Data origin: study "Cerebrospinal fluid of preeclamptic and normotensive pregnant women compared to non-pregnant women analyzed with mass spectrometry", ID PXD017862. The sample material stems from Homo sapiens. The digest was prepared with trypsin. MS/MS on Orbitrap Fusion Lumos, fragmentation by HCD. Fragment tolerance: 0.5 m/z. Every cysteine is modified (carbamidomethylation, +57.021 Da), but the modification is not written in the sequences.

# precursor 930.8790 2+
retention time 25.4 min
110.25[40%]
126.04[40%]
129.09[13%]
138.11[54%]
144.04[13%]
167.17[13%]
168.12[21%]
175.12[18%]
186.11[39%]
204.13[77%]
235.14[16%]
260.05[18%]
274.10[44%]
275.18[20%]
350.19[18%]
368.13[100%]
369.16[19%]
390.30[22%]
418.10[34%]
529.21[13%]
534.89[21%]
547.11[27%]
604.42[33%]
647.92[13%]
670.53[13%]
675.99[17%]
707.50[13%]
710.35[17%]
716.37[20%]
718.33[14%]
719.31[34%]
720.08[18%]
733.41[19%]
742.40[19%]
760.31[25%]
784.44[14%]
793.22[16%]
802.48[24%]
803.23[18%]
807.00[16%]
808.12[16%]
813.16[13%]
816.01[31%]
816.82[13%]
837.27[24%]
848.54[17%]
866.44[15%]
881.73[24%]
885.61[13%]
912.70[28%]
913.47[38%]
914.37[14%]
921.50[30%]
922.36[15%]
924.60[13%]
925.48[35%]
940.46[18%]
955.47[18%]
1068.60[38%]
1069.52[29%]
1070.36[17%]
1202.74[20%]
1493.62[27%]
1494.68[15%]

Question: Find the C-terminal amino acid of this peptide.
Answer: E = glutamate.

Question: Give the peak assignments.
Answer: 110.25 = imm(H) | 350.19 = b3-H2O | 368.13 = b3 | 369.16 = b3 isotope | 719.31 = b13++ | 733.41 = y6 | 816.01 = y14++ | 921.50 = y8 | 922.36 = y8 isotope | 940.46 = b8 | 1493.62 = y13 | 1494.68 = y13 isotope

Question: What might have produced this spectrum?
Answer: VMHPETMNTSGHDFEE
Probability: 99%

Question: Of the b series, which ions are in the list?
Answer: b3, b8 and b13.

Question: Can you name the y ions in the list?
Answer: y6, y8, y13 and y14.

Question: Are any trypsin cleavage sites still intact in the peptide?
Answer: No, none.